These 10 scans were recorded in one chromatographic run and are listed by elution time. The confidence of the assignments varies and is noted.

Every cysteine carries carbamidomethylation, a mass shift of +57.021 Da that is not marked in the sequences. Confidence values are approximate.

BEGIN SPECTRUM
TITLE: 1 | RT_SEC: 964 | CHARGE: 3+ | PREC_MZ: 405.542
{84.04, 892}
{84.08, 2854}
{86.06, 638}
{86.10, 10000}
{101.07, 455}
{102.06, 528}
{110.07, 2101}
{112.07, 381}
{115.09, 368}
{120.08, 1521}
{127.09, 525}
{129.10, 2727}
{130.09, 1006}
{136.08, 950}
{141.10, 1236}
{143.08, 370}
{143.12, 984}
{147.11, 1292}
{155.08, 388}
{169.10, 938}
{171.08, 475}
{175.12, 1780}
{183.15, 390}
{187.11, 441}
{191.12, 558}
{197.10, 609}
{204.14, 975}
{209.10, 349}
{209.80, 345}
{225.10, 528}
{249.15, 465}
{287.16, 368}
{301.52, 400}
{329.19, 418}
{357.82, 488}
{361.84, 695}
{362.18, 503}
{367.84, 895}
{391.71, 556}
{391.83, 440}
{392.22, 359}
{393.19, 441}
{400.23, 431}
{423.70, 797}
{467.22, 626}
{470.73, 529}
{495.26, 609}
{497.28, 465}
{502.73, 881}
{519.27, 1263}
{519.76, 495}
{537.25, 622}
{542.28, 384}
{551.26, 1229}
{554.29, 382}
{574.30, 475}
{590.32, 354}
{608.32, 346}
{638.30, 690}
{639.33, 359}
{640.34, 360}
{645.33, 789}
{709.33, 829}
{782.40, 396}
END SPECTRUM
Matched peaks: y1+ (147.11); y2+ (204.14); y4+ (537.25); y5+ (638.30); y6+ (709.33); y7++ (423.70); y8++ (467.22); y9++ (502.73); y10++ (551.26); y10+++ (367.84); y1-H2O+ (129.10); y1-NH3+ (130.09); y2-NH3+ (187.11); y5-CH4SO+ (574.30); y7-CH4SO+ (782.40); y9-CH4SO++ (470.73); y10-CH4SO++ (519.27); a2+ (183.15); immonium K-NH3 (84.08); immonium L/I (86.10); immonium H (110.07)
Call: LPASHATWM[+15.9949]GK
Conf.: firm
Molecular formula: C54H83N15O15S

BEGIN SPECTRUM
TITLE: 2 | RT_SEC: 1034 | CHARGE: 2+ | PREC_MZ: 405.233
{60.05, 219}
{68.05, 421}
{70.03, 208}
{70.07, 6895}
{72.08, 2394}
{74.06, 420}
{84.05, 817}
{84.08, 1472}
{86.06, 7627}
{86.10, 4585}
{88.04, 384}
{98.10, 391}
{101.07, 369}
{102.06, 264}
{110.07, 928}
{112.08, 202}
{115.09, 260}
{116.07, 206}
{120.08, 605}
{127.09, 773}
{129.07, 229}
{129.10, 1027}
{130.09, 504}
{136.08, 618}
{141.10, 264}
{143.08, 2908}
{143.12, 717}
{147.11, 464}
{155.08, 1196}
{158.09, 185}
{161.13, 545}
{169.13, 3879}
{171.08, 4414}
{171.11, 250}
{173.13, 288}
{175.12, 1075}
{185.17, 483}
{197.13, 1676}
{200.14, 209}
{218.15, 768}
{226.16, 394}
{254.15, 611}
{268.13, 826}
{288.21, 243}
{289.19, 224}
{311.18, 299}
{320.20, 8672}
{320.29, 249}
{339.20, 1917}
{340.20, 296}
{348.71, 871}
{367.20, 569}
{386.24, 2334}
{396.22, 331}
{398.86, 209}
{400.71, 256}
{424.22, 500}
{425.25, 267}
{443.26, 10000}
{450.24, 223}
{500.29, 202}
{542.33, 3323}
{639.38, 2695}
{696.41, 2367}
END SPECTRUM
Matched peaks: y1+ (147.11); y3+ (424.22); b4+ (386.24); b5+ (500.29); y1-H2O+ (129.10); y1-NH3+ (130.09); a1+ (60.05); a2+ (173.13); parent-H2O++ (396.22); immonium K-NH3 (84.08); immonium L/I (86.10); immonium Y (136.08)
Call: SLGKNYK
Conf.: tentative

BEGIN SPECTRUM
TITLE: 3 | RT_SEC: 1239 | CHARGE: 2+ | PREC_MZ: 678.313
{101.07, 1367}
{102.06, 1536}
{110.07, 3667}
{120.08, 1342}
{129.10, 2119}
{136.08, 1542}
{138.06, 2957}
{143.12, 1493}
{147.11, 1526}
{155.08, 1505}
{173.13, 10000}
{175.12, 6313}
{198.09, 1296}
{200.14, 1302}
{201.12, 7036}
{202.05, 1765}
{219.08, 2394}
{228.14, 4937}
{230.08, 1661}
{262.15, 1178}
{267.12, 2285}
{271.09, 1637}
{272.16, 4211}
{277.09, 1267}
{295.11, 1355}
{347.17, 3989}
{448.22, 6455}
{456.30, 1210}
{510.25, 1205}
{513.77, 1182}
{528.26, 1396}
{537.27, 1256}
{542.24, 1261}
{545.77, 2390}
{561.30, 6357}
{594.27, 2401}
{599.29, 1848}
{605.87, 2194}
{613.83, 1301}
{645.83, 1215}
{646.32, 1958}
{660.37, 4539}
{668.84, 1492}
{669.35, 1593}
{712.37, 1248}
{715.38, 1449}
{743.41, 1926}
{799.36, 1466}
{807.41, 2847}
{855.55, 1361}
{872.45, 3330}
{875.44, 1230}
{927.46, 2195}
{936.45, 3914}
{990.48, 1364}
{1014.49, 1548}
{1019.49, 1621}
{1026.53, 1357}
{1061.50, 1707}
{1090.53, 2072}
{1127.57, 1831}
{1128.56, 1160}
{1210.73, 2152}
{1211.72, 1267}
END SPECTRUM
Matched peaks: y1+ (175.12); y2+ (262.15); y4+ (528.26); y5+ (599.29); y6+ (712.37); y7+ (875.44); y8+ (990.48); y9+ (1061.50); b2+ (295.11); y4-H2O+ (510.25); a2+ (267.12); immonium E (102.06); immonium H (110.07); immonium F (120.08); immonium Y (136.08)
Call: M[+15.9949]FADYLAHESR
Conf.: firm
Molecular formula: C59H86N16O19S

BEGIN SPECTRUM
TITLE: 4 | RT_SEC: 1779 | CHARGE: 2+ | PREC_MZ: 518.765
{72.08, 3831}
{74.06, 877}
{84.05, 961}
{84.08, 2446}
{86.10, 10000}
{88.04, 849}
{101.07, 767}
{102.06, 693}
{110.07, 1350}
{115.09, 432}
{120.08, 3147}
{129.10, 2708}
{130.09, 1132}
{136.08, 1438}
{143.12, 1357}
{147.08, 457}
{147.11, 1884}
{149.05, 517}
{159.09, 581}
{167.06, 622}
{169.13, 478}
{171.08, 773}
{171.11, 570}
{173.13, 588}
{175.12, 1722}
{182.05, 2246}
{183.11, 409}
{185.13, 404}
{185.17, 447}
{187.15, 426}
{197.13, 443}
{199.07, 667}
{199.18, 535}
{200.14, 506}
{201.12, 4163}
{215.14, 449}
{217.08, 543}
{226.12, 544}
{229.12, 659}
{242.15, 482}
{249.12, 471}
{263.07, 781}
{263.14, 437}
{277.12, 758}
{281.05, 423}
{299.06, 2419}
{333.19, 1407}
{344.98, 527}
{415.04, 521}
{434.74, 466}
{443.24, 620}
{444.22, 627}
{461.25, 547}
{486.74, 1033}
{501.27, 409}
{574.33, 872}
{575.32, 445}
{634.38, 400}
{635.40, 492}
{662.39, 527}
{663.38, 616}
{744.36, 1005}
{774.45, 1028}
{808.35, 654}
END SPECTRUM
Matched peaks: y1+ (147.11); y2+ (333.19); y4+ (574.33); y6+ (774.45); b2+ (263.07); y1-H2O+ (129.10); y1-NH3+ (130.09); y3-H2O+ (443.24); y3-NH3+ (444.22); b2-CH4SO+ (199.07); a1+ (88.04); int M[+15.9949]SII (461.25); immonium Q-NH3 (84.05); immonium K-NH3 (84.08); immonium L/I (86.10); immonium Q (101.07); immonium W (159.09)
Call: DM[+15.9949]SIIQWK
Conf.: firm
Molecular formula: C46H73N11O14S

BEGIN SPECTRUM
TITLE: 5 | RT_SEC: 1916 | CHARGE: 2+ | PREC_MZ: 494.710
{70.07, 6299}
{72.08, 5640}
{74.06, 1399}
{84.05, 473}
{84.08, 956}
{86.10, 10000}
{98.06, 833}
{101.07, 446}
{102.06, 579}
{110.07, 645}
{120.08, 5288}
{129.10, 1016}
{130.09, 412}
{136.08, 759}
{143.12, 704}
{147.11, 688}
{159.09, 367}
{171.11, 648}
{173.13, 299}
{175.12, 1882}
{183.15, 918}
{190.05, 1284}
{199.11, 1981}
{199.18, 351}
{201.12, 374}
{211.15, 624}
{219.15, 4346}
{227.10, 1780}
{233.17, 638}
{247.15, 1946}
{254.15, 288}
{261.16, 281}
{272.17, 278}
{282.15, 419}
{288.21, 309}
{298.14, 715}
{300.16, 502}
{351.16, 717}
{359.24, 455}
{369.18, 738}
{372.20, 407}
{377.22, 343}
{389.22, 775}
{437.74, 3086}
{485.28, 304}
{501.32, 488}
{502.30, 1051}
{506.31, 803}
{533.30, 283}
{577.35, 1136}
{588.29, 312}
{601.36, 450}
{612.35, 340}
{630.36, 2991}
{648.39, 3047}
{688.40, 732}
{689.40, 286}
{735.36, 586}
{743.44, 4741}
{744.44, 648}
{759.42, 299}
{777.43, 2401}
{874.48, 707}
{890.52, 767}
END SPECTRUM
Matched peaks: y1+ (175.12); b1+ (190.05); y6-CH4SO+ (735.36); immonium F (120.08); immonium W (159.09)
Call: [+42.0106]-M[+15.9949]FSWM[+15.9949]GR
Conf.: good
Molecular formula: C43H61N11O12S2

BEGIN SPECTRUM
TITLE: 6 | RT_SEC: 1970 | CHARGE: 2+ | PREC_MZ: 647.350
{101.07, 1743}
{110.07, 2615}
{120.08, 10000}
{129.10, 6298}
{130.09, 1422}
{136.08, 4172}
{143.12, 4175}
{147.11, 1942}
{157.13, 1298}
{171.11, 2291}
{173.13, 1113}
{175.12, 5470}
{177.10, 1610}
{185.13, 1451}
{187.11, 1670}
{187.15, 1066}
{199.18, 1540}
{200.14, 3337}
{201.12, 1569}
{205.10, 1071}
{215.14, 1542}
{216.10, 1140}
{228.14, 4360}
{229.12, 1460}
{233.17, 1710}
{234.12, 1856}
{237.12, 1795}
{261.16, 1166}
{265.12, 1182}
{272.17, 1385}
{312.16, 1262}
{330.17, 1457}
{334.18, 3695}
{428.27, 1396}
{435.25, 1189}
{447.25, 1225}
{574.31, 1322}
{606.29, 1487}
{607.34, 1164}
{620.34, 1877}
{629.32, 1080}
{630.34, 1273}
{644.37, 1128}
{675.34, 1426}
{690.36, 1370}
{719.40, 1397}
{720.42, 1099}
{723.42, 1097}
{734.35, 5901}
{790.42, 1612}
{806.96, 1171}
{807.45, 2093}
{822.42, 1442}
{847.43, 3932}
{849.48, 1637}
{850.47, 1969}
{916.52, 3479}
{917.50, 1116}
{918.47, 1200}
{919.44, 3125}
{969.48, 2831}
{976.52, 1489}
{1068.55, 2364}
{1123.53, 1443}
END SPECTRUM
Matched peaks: y1+ (175.12); y6+ (606.29); y8+ (734.35); y9+ (847.43); b2+ (187.11); b3+ (334.18); b4+ (447.25); int GAS (216.10); immonium F (120.08)
Call: SVFILGASGETGR
Conf.: firm
Molecular formula: C56H92N16O19

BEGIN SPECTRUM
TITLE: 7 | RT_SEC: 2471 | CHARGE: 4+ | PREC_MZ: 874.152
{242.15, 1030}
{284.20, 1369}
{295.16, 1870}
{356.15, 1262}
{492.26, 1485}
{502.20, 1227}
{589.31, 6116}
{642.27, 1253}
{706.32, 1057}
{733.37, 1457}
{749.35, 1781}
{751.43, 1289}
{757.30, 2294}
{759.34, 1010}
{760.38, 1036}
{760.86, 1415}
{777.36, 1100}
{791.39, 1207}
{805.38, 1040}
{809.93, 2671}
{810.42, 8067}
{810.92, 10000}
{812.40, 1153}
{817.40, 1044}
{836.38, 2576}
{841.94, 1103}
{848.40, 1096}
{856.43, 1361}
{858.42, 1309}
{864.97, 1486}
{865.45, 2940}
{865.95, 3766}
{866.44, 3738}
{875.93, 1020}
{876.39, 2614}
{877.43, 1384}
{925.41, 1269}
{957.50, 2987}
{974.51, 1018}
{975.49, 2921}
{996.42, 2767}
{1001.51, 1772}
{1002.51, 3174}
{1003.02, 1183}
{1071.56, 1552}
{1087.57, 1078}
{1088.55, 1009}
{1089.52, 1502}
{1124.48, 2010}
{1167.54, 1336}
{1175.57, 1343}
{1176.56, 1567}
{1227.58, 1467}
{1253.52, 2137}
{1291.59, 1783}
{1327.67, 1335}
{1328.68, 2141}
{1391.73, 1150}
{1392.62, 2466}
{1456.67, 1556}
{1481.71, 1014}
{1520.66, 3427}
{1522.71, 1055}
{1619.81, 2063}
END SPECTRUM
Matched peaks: y4+ (492.26); y5+ (589.31); y5++ (295.16); y6+ (749.35); y7+ (836.38); y8+ (996.42); y9+ (1124.48); y10+ (1253.52); b7+ (706.32); b8+ (805.38); b10+ (975.49); b9-H2O+ (858.42); int PEE (356.15)
Call: VSGISM[+15.9949]DVAVPEETGQDPALEVEQCSCPPGYR
Conf.: good
Molecular formula: C145H229N39O55S3

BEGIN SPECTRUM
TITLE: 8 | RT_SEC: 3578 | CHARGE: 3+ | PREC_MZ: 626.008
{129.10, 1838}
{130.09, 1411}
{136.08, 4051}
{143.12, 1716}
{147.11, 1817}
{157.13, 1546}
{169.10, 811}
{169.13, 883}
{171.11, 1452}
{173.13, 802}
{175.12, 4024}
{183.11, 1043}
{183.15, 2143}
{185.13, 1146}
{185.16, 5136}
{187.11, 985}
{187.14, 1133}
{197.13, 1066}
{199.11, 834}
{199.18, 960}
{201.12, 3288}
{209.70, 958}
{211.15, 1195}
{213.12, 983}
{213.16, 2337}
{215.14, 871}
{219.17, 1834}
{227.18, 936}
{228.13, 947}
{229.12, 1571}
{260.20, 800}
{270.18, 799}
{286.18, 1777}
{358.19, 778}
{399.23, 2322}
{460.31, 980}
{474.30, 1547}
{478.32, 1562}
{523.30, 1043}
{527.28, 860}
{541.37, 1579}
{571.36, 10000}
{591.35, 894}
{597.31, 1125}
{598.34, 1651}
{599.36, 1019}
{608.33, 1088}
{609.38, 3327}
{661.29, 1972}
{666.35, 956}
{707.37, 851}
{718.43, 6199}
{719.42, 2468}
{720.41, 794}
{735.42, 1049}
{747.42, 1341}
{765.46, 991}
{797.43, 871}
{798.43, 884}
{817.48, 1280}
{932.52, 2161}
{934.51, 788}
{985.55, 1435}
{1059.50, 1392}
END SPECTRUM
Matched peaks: y1+ (175.12); y4+ (474.30); y5+ (571.36); y5++ (286.18); y6+ (718.43); y7+ (817.48); y8+ (932.52); b2+ (213.16); b3+ (270.18); b4+ (399.23); b8+ (797.43); b10+ (1059.50); b7-H2O+ (666.35); a2+ (185.16); int PTSLM[+15.9949]D (661.29); b8+ 13C (798.43)
Call: VIGEPTSLM[+15.9949]DVFPTVVR
Conf.: firm
Molecular formula: C84H138N20O26S

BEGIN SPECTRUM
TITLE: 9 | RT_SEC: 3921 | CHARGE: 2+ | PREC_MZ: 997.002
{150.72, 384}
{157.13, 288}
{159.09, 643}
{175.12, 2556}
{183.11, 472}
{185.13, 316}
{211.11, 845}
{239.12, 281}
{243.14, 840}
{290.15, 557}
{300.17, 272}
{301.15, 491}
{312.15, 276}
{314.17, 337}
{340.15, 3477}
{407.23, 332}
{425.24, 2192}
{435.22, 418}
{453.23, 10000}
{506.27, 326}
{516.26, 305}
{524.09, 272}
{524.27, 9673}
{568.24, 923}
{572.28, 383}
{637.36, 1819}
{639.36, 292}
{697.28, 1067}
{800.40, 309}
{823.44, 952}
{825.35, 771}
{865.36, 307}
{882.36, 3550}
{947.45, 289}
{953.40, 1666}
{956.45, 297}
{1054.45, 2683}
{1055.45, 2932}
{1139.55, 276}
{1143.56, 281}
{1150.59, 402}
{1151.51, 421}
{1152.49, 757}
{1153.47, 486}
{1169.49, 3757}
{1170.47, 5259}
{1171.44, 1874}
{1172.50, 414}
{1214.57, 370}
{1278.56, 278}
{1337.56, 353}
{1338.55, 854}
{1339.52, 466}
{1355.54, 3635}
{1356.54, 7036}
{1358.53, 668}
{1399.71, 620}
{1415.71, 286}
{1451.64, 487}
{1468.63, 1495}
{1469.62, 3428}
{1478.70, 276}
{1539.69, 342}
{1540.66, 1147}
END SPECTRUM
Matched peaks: y1+ (175.12); y4+ (572.28); y6+ (800.40); y10+ (1278.56); y12+ (1478.70); b3+ (301.15); y9-CH4SO+ (1143.56)
Call: TAQLTSLAM[+15.9949]LM[+15.9949]LDSFYR
Conf.: tentative
Not ruled out: TPSSDAQDKQFGTWRLR (speculative)
Different peptides fit this precursor.

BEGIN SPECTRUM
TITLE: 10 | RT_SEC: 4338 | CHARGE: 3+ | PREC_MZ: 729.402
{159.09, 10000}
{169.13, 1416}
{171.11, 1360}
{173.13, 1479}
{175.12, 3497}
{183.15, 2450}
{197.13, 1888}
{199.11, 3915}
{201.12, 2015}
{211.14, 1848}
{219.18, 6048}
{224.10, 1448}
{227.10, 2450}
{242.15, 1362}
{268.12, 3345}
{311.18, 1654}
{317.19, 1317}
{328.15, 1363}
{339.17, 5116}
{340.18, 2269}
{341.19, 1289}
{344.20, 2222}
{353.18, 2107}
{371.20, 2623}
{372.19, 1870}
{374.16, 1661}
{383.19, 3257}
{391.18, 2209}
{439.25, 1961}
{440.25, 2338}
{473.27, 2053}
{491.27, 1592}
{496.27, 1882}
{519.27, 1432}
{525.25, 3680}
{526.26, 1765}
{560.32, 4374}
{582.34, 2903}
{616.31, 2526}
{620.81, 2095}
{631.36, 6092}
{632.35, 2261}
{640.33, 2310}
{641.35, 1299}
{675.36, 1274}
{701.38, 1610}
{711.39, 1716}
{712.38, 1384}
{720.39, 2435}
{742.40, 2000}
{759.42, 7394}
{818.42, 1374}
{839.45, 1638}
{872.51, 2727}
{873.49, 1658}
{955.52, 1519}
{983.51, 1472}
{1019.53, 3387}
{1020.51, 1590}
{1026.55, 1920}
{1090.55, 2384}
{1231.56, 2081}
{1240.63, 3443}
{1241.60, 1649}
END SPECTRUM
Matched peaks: y1+ (175.12); y3+ (317.19); y5+ (473.27); y6+ (560.32); y7+ (631.36); y8+ (759.42); y10+ (1019.53); y11+ (1090.55); b7+ (640.33); b10+ (983.51); y8-NH3+ (742.40); y8-H2O++ (371.20); b3-H2O+ (224.10); int PVF (344.20); int PLGD (383.19); int PVFIAM[+15.9949] (675.36)
Call: GSPLGDIPVFIAM[+15.9949]IQASGVAAR
Conf.: good
Molecular formula: C97H160N26O29S

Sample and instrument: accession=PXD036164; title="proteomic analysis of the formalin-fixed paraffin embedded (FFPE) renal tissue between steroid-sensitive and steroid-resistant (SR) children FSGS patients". The sample derives from Homo sapiens. The digest was prepared with trypsin. Recorded with HCD fragmentation (instrument: Q Exactive HF).